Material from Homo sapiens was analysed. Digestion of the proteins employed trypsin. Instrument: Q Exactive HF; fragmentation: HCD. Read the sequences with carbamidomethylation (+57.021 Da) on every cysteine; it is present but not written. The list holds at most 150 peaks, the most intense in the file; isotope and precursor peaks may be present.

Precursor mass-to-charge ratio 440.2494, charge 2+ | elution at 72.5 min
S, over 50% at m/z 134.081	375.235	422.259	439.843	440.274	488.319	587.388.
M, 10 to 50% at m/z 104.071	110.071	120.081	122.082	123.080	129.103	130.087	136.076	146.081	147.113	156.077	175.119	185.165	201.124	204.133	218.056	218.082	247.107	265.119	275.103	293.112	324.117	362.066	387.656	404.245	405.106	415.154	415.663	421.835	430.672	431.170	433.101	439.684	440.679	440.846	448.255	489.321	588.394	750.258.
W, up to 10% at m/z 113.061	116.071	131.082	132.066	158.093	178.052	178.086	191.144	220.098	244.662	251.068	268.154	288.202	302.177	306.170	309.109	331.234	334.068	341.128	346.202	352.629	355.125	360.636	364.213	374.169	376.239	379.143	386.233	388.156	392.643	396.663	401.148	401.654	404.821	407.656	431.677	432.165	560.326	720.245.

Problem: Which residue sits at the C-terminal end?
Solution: Arginine, i.e. R.

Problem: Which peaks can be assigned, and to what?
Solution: 175.119 (y1 +R); 288.202 (y2 +I); 375.235 (y3 +S); 488.319 (y4 +I); 244.662 (y4++); 587.388 (y5 +V); 293.112 (b2 +EY); 158.093 (y1-NH3); 275.103 (b2-H2O); 374.169 (b3-H2O); 265.119 (a2); 136.076 (Y immonium); 376.239 (y3 isotope); 489.321 (y4 isotope); 588.394 (y5 isotope)

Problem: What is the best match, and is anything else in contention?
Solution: EYVISIR
ID confidence: confident

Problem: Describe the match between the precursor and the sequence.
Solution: That is an error of -2.2 ppm, since the calculated m/z is 440.2504.

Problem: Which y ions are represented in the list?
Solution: y1, y2, y3, y4 and y5.

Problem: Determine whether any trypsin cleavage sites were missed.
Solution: Missed sites: 0.